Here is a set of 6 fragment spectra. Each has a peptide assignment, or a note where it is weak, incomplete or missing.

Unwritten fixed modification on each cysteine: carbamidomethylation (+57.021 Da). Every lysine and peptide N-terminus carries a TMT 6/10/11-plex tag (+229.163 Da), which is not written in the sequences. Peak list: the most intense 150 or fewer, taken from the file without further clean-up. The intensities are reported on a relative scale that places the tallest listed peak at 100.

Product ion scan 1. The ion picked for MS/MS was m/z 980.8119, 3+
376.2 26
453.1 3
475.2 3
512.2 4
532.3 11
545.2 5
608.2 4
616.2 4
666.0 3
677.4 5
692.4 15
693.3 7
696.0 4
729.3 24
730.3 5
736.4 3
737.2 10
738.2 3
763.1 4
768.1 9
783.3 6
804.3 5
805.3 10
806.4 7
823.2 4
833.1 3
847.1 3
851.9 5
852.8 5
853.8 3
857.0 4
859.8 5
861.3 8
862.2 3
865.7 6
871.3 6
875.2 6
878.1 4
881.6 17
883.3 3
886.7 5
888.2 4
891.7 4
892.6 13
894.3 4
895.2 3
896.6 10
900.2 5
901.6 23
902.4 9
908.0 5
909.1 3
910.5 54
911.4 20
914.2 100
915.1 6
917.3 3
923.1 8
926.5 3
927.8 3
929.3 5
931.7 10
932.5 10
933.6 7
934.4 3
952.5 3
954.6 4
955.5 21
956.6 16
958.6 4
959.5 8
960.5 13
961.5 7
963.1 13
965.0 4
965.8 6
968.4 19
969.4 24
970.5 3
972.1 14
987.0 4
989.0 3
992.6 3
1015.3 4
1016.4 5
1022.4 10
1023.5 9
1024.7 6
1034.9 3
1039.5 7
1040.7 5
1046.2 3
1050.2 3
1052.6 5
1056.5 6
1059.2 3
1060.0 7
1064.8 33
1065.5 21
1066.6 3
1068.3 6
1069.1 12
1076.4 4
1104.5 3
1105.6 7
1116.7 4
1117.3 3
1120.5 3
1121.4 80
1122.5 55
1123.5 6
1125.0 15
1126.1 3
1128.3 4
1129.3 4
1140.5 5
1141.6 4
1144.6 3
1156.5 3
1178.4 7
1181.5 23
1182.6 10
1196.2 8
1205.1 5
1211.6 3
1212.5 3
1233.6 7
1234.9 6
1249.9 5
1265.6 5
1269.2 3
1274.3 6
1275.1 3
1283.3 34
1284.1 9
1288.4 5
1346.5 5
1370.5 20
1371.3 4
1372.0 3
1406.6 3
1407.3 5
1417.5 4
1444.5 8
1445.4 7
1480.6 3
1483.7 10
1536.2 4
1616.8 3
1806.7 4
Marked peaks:
y1: 376.2
y2: 475.2
y3: 532.3
b3: 608.2
y4: 692.4
y4 13C: 693.3
b12-H3PO4++: 737.2
y5 or b5-H2O: 805.3
b6: 894.3
y15++: 910.5
y6: 968.4
b7: 1022.4
y7: 1039.5
y7 13C: 1040.7
b8: 1121.4
b8 13C: 1122.5
b19++: 1125.0
y8: 1140.5
y8 13C: 1141.6
y9: 1211.6
b22++: 1283.3
Call: TYNTNAQVPDS[Phospho]AGTATAYLCGVK
Confidence in the match: 80%
Runners-up: TYNTNAQVPDSAGT[Phospho]ATAYLCGVK (prob. 15%)
Same sequence; the site is what is uncertain.
Protein's organism: Homo sapiens; Precursor neutral mass: 2939.414 Da

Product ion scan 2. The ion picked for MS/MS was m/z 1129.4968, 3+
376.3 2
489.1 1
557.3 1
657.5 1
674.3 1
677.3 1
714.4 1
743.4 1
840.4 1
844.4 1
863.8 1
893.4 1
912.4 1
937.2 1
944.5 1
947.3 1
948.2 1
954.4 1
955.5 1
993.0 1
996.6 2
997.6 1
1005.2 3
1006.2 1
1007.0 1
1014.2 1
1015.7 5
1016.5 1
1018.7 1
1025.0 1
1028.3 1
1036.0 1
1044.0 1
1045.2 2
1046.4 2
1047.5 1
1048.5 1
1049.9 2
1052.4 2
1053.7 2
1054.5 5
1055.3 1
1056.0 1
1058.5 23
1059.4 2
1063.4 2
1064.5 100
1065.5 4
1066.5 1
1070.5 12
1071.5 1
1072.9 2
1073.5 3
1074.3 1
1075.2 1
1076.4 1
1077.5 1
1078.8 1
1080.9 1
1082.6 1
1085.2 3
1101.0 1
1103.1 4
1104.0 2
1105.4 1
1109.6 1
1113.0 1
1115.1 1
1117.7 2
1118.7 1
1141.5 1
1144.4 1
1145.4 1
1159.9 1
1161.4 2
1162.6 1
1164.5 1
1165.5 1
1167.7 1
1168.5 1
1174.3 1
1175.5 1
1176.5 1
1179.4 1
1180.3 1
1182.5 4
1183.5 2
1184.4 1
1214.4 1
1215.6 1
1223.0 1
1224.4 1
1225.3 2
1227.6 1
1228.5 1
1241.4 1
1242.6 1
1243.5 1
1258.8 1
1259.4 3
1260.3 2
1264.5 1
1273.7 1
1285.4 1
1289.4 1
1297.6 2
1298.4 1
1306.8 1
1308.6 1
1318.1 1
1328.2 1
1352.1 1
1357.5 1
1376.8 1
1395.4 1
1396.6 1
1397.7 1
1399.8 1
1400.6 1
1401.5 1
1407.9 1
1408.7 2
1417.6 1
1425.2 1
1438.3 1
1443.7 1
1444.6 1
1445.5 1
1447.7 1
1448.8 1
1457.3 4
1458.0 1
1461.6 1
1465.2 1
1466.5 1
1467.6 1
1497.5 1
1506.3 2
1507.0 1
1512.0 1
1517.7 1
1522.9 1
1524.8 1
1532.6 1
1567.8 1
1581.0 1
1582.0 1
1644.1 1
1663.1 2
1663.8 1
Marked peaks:
y1: 376.3
b8-H3PO4: 1046.4
b8-H3PO4 13C: 1047.5
y15++: 1064.5
b17++: 1103.1
y7: 1182.5
y7 13C: 1183.5
b9: 1259.4
b9 13C: 1260.3
b23-H3PO4++: 1457.3
b23++: 1506.3
Call: IGHHS[Phospho]TSDDSS[Phospho]AYRSVDEVNYWDK
Confidence in the match: 20%
Runners-up: IGHHS[Phospho]TSDDSSAYRS[Phospho]VDEVNYWDK (prob. 15%); IGHHS[Phospho]TSDDS[Phospho]SAYRSVDEVNYWDK (prob. 15%); IGHHSTS[Phospho]DDSS[Phospho]AYRSVDEVNYWDK (prob. 10%)
Same sequence; the site is what is uncertain.
Precursor neutral mass: 3385.469 Da

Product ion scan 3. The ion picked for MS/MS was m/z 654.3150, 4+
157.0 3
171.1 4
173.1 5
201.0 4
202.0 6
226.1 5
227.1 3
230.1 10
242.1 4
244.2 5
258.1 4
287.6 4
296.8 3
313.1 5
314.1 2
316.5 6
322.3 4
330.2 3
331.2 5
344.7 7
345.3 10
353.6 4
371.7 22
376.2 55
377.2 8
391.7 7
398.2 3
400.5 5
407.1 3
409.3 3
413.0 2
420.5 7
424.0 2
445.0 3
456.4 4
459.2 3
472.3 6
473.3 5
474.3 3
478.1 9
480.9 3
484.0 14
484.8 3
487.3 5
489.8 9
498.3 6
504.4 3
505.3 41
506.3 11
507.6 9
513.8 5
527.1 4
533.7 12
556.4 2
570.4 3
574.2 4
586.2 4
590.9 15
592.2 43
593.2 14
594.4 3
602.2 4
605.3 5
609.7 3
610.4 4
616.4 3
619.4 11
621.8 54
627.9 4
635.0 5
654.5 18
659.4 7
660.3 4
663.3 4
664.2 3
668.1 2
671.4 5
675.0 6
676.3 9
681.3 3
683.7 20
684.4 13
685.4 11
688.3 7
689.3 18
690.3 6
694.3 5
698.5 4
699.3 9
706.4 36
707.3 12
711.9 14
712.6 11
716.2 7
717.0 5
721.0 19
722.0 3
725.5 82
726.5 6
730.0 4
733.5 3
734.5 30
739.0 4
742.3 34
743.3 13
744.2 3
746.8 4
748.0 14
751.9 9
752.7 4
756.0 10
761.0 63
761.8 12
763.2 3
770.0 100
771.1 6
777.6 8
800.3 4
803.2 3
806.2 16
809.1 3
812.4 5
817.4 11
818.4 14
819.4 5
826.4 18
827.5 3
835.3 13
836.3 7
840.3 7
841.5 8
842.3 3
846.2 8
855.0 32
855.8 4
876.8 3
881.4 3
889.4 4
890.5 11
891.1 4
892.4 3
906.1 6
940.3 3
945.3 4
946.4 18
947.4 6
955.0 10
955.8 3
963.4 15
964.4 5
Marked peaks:
b1: 331.2
b5-H3PO4++: 371.7
y1: 376.2
y1 13C: 377.2
y2: 505.3
y2 13C: 506.3
b7++: 533.7
b8++: 590.9
y3: 592.2
y3 13C: 593.2
b9++: 619.4
b4: 659.4
b4 13C: 660.3
b10++: 683.7
y11++ or y4-NH3: 689.3
y4: 706.4
y4 13C: 707.3
b12-H3PO4++: 721.0
b11-H2O++: 725.5
b11++: 734.5
b12-H2O++: 761.0
b12++: 770.0
y5-H2O or b13-H2O++: 817.4
y5-NH3: 818.4
y5-NH3 13C: 819.4
b13++: 826.4
y5: 835.3
y5 13C: 836.3
b5: 840.3
b15-H3PO4++: 841.5
b14++: 855.0
b15++: 890.5
b16++: 955.0
y7: 963.4
y7 13C: 964.4
Call: TGRDT[Phospho]PENGETAIGAENSEK
Confidence in the match: 98%
Modifications: phosphorylation on T5; Theoretical neutral mass: 2613.2325 Da; Protein's organism: Homo sapiens; Precursor neutral mass: 2613.231 Da

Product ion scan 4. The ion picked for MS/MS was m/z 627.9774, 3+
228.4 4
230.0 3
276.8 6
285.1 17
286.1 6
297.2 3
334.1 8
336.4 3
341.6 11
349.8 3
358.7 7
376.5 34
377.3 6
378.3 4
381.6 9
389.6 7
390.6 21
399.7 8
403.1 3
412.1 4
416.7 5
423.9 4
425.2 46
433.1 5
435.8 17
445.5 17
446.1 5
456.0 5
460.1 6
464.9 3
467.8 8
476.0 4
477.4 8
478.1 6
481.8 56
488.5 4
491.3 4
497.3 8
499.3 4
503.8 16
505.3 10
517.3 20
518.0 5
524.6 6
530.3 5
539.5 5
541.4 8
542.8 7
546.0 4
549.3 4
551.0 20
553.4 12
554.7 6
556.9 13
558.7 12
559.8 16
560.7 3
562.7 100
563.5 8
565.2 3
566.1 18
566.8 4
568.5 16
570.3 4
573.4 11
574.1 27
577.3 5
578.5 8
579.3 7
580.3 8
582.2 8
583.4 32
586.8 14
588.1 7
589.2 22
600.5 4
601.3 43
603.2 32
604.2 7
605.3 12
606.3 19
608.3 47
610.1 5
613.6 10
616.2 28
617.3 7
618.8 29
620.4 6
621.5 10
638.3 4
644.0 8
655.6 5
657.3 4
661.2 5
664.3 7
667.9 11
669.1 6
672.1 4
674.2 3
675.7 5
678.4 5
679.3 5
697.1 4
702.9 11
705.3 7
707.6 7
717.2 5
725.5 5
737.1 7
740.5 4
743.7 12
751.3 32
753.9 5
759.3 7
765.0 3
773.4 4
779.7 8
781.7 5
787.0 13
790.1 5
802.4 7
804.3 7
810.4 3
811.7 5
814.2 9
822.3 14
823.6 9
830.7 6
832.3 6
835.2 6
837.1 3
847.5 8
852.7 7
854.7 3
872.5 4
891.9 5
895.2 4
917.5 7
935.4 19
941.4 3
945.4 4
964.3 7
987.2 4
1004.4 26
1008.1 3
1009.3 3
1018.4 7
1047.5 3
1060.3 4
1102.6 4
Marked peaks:
y2-H2O or b3-H3PO4++: 285.1
b4-H3PO4++: 341.6
y6++: 376.5
b4++: 390.6
b5-H3PO4++: 425.2
b6-H3PO4++: 481.8
b7-H3PO4++: 517.3
y4: 551.0
b7++: 566.1
y10++: 608.3
y5: 664.3
b10-H3PO4++: 667.9
y6: 751.3
y7: 822.3
y8: 935.4
y9-H3PO4: 1004.4
b6: 1060.3
Call: RS[Phospho]NLS[Phospho]LASLTFQR
Confidence in the match: 99%
Modifications: phosphorylation on S2 and phosphorylation on S5; Theoretical neutral mass: 1880.9114 Da; Protein's organism: Homo sapiens; Precursor neutral mass: 1880.910 Da

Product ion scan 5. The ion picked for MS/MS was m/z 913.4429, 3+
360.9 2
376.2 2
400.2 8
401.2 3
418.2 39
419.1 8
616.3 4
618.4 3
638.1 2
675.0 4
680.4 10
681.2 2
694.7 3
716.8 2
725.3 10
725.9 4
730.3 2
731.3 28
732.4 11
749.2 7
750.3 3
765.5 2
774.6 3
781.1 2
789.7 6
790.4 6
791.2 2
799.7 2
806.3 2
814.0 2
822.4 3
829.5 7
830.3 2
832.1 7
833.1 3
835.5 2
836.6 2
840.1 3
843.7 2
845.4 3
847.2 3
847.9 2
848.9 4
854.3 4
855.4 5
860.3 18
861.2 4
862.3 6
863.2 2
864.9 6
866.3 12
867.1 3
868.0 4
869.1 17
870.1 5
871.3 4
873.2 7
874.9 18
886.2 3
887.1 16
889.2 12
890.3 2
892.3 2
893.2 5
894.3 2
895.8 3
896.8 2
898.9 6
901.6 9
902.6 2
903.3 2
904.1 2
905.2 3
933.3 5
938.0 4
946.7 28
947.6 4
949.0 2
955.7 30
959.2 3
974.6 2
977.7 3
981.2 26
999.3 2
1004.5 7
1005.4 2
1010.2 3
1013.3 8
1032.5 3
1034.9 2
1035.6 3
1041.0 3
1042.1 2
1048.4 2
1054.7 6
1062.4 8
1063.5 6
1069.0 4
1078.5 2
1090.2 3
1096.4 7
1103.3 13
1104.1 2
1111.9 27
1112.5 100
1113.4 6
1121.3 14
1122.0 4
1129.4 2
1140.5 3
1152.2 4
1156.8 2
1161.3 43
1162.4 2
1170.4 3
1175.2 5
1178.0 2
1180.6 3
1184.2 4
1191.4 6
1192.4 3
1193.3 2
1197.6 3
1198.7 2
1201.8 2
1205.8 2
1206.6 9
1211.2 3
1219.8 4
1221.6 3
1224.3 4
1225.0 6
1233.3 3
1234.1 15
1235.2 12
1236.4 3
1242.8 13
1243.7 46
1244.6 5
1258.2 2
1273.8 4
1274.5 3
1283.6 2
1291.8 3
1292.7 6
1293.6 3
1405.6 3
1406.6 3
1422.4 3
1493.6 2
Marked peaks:
y4: 418.2
y4 13C: 419.1
b4: 616.3
y6: 680.4
y6 13C: 681.2
y11-H3PO4++: 725.3
b5: 731.3
b5 13C: 732.4
y7-H3PO4: 749.2
y7-H3PO4 13C: 750.3
y7: 847.2
b7: 933.3
b13++: 946.7
y15-H3PO4++: 955.7
b14-H3PO4++: 981.2
b8: 1062.4
b8 13C: 1063.5
b15++: 1103.3
b16-H3PO4++: 1112.5
y18-H3PO4++: 1121.3
b17-H3PO4++: 1140.5
b16++: 1161.3
b9: 1191.4
b9 13C: 1192.4
b19-H3PO4++: 1234.1
b10: 1292.7
b10 13C: 1293.6
b11: 1405.6
b11 13C: 1406.6
Call: GLSEDTTEETLKES[Phospho]FDGSVR
Confidence in the match: 99%
Modifications: phosphorylation on S14; Theoretical neutral mass: 2737.3101 Da; Protein's organism: Homo sapiens; Precursor neutral mass: 2737.307 Da

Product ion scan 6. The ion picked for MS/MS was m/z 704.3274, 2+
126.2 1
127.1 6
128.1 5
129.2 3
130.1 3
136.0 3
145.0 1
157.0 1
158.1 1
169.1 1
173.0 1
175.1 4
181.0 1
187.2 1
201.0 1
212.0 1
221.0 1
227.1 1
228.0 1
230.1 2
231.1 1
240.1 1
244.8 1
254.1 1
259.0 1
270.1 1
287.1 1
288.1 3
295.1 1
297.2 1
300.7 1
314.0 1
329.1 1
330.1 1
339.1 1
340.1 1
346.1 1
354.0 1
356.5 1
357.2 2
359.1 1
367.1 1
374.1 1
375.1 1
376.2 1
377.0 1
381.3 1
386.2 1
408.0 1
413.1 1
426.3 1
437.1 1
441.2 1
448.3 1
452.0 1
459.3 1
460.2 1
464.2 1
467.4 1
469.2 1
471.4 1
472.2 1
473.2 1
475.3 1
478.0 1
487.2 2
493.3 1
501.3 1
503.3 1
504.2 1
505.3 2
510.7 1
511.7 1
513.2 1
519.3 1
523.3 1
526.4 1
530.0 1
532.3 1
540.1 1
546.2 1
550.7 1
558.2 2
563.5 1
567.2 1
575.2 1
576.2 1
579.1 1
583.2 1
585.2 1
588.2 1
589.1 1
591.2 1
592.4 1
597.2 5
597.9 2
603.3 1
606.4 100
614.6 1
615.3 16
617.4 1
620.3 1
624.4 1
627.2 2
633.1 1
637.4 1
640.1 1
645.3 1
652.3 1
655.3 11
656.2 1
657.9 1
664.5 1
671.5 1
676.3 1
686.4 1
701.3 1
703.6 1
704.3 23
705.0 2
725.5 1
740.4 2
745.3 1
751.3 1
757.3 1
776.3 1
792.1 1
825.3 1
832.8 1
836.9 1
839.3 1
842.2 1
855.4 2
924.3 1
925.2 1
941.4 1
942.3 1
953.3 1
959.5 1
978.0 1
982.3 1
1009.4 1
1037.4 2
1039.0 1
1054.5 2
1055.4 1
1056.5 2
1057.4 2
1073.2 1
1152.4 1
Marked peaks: none
Call: no confident match
Precursor neutral mass: 1406.640 Da

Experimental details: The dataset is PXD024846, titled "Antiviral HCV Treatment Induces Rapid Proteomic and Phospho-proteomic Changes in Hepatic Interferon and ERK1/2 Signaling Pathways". The sample derives from Homo sapiens. The mass spectrometer was Orbitrap Fusion. Fragment masses are of low resolution, good to about 0.5 m/z.